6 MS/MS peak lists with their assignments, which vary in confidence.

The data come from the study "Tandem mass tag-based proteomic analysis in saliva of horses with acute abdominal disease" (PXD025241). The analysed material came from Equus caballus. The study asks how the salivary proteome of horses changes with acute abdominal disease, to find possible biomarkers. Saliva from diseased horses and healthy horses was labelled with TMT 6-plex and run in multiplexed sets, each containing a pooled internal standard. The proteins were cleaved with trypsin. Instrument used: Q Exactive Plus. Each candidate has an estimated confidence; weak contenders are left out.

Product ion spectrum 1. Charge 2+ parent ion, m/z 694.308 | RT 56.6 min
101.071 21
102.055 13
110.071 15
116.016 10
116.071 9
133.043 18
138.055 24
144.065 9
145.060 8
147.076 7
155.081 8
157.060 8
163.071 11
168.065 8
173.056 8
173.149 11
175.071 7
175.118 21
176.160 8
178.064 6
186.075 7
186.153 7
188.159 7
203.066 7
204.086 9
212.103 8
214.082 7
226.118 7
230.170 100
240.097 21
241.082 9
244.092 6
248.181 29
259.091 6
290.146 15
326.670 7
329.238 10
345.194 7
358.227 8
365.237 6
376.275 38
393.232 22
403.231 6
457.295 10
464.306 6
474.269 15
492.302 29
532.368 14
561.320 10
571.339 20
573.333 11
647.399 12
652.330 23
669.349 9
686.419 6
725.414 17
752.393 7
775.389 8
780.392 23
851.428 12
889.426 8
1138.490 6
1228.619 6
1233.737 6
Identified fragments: 101.071 -> Imm-Q | 133.043 -> Imm-C(cam) | 145.060 -> y(2)-H2O | 163.071 -> y(2) | 230.170 -> cleaved tag | 365.237 -> a(1) | 393.232 -> b(1) | 464.306 -> a(2) | 492.302 -> b(2) | 652.330 -> b(3) | 752.393 -> a(4) | 780.392 -> b(4) | 851.428 -> b(5) | 1138.490 -> b(8)
Rank 1: (tmt)-YVC(cam)QAGDDSSG
Confidence: secure
Bond coverage: 7 of 10 | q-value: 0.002

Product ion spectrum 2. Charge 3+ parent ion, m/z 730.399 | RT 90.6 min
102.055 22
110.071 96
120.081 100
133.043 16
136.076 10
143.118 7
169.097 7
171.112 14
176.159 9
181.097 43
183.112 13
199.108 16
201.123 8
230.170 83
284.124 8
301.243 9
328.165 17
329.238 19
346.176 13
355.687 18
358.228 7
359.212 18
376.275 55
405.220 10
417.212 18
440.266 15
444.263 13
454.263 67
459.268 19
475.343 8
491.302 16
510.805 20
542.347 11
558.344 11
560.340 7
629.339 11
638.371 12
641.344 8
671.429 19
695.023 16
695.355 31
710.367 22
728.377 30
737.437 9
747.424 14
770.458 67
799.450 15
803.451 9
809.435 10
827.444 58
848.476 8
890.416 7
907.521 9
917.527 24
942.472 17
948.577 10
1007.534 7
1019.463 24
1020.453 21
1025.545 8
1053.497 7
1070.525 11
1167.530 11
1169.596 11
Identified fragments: 110.071 -> Imm-H | 136.076 -> Imm-Y | 230.170 -> cleaved tag | 301.243 -> a(1) | 329.238 -> b(1) | 376.275 -> y(1) | 454.263 -> b(6)^2 | 510.805 -> b(7)^2 | 542.347 -> b(3) | 560.340 -> b(8)^2 | 710.367 -> y(11)^2 | 770.458 -> b(5) | 907.521 -> b(6) | 942.472 -> y(7) | 1053.497 -> y(8)-NH3 | 1070.525 -> y(8) | 1169.596 -> y(9)
Rank 1: (tmt)-VVNIDHLVQGDSGSYK(tmt)
Confidence: favoured
Alternative assignments: (tmt)-VVNIDHLVQDGSGSYK(tmt), outside chance
The order of two neighbouring residues is in doubt.

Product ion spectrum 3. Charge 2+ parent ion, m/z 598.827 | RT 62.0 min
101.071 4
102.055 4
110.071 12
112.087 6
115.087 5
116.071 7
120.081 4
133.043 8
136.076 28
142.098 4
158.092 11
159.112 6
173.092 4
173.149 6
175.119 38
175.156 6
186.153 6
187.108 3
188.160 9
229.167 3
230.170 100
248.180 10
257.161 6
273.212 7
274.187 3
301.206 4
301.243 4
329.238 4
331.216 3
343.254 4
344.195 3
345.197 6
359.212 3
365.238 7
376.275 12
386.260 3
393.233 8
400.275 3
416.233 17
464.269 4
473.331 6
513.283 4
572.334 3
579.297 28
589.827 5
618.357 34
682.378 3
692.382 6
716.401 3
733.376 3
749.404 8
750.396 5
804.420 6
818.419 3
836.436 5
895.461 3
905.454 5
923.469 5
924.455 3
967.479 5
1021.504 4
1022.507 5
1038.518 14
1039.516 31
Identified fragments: 112.087 -> Imm-R-NH3 | 136.076 -> Imm-Y | 158.092 -> y(1)-NH3 | 175.119 -> y(1) | 230.170 -> cleaved tag | 257.161 -> y(2)-NH3 | 274.187 -> y(2) | 344.195 -> y(3)-NH3 | 365.238 -> a(1) | 393.233 -> b(1) | 464.269 -> b(2) | 579.297 -> b(3) | 589.827 -> precursor-H2O^2 | 618.357 -> y(6) | 692.382 -> b(4) | 749.404 -> b(5) | 804.420 -> y(8) | 818.419 -> b(6)-H2O | 836.436 -> b(6) | 905.454 -> b(7)-H2O | 923.469 -> b(7)
Rank 1: (tmt)-YADLGSSVR
Confidence: secure
Bond coverage: 8 of 8 | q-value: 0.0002

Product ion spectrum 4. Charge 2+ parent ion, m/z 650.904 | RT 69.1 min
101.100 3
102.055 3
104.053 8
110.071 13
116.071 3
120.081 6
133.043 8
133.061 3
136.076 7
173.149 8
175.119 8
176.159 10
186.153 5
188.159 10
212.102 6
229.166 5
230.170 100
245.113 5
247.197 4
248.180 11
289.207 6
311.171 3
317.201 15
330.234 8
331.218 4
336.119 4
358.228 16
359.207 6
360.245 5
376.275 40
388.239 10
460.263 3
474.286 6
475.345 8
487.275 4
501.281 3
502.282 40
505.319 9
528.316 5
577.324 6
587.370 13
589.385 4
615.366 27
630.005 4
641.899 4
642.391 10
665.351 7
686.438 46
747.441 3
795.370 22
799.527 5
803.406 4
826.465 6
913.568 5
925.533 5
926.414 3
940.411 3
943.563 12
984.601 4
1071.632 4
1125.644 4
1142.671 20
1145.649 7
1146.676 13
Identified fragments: 230.170 -> cleaved tag | 289.207 -> a(1) | 311.171 -> int(PNV) | 317.201 -> b(1) | 360.245 -> a(2) | 376.275 -> y(1) | 388.239 -> b(2) | 474.286 -> a(3) | 475.345 -> y(2) | 502.282 -> b(3) | 587.370 -> a(4) | 589.385 -> y(3) | 615.366 -> b(4) | 641.899 -> precursor-H2O^2 | 642.391 -> precursor-NH3^2 | 686.438 -> y(4) | 799.527 -> y(5) | 826.465 -> b(6) | 913.568 -> y(6) | 925.533 -> b(7) | 984.601 -> y(7)
Rank 1: (tmt)-SANLPNVK(tmt)
Confidence: secure
Bond coverage: 7 of 7 | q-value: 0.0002

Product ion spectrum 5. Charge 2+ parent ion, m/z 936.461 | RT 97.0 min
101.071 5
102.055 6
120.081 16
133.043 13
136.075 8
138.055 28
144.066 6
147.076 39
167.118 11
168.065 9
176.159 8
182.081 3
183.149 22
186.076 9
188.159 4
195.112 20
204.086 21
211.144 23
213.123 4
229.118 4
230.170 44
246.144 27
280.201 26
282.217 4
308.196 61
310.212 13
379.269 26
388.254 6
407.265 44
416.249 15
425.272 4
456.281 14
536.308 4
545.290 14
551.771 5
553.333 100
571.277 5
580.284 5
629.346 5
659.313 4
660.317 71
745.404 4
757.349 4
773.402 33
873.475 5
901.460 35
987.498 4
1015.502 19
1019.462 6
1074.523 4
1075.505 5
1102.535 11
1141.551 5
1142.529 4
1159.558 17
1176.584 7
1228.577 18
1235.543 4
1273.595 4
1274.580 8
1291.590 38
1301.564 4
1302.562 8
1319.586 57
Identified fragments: 101.071 -> Imm-Q | 102.055 -> Imm-E | 133.043 -> Imm-C(cam) | 147.076 -> y(1) | 167.118 -> int(PP-CO) | 183.149 -> int(PL-CO) | 195.112 -> int(PP) | 211.144 -> int(PL) | 229.118 -> y(2)-NH3 | 230.170 -> cleaved tag | 246.144 -> y(2) | 308.196 -> int(PPL) | 310.212 -> int(PLV) | 388.254 -> a(1) | 407.265 -> int(PPLV) | 416.249 -> b(1) | 456.281 -> y(4) | 536.308 -> y(5)-NH3 | 545.290 -> b(2) | 553.333 -> y(5) | 660.317 -> b(3) | 745.404 -> a(4) | 773.402 -> b(4) | 901.460 -> b(5) | 1015.502 -> b(6) | 1102.535 -> b(7) | 1141.551 -> b(8)-H2O | 1142.529 -> b(8)-NH3 | 1159.558 -> b(8) | 1291.590 -> a(9) | 1301.564 -> b(9)-H2O | 1302.562 -> b(9)-NH3 | 1319.586 -> b(9)
Rank 1: (tmt)-WEDIQNSGC(cam)PPLVQ
Confidence: secure
Bond coverage: 12 of 13 | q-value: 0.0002

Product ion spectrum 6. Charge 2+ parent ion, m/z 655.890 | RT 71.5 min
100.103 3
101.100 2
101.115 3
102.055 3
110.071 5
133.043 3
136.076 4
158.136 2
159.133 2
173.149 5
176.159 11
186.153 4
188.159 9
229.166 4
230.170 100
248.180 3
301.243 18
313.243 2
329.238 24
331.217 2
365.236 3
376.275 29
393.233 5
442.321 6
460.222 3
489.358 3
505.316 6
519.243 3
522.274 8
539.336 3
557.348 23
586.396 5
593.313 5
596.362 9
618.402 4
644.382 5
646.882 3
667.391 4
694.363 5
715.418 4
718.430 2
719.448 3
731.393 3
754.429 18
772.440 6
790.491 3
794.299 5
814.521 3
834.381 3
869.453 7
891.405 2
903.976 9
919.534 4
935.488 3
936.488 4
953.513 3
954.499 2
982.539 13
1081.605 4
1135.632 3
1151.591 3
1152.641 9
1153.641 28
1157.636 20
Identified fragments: 136.076 -> Imm-Y | 230.170 -> cleaved tag | 301.243 -> a(1) | 329.238 -> b(1) | 376.275 -> y(1) | 442.321 -> b(2) | 539.336 -> y(2) | 557.348 -> b(3) | 596.362 -> y(3) | 644.382 -> b(4) | 646.882 -> precursor-H2O^2 | 667.391 -> y(4) | 715.418 -> b(5) | 754.429 -> y(5) | 772.440 -> b(6) | 869.453 -> y(6) | 982.539 -> y(7)
Rank 1: (tmt)-VIDSAGYK(tmt)
Confidence: secure
Bond coverage: 7 of 7 | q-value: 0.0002